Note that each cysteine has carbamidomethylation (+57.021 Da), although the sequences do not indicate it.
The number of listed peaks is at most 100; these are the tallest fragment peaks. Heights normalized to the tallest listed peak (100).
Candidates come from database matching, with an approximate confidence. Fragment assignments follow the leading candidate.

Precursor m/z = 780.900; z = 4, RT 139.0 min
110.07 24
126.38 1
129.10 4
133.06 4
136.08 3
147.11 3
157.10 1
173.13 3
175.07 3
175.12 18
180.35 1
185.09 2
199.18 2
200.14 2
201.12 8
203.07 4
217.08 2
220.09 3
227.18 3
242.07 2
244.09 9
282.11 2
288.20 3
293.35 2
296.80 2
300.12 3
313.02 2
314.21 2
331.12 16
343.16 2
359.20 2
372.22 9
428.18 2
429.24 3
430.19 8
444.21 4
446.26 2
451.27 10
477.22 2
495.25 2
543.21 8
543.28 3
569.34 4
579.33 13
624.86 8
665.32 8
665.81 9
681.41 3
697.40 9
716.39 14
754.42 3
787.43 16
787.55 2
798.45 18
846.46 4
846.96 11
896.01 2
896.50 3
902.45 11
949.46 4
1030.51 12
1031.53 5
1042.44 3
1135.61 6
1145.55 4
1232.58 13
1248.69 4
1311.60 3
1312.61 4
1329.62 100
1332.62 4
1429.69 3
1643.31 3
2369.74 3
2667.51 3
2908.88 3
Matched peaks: y1 +R (175.12); y2 +L (288.20); y3 +Y (451.27); y4 +Q (579.33); y5 +H (716.39); y6 +A (787.43); y7 +D (902.45); y8 +Q (1030.51); y9 +D (1145.55); y10 +S (1232.58); y11 +P (1329.62); y11++ (665.32); b3 +RTT (359.20); b5 +PL (569.34); b6 +Q (697.40); b7 +T (798.45); b10 +HSI (1135.61); b11 +I (1248.69); b11++ (624.86); b12++ +I (681.41); b15++ +SDQ[Deamidated] (846.96); b16++ +V (896.50); y11-H2O (1311.60); y11-NH3 (1312.61); internal PS-CO (157.10); internal SI-CO (173.13); internal SD-CO (175.07); internal PS (185.09); internal II-CO (199.18); internal SI (201.12); internal SD (203.07); internal II (227.18); internal DQ (244.09); internal PSD-H2O (282.11); internal PSD (300.12); internal SII (314.21); internal SDQ (331.12); internal PSDQ (428.18); internal PSDQD (543.21); immonium H (110.07); immonium Y (136.08); y11++ iso1 (665.81)
Proposed peptide: RTTPLQTHSIIISDQ[Deamidated]VPSDQDAHQYLR
Est. probability: 0.80
Other possibilities: RTTPLQTHSIIISDQVPSDQDAHQYLR isolated at M+1 0.15
Deamidation and a 13C precursor both add about 1 Da.
Organism: Homo sapiens
Measured neutral mass: 3119.571 Da

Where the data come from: Origin (species): Homo sapiens. Sample details: strain: HEK293T; material: cells; method: Q Exactive, data-dependent MS/MS. The proteins underwent trypsin digestion. Fragment ions were generated by HCD.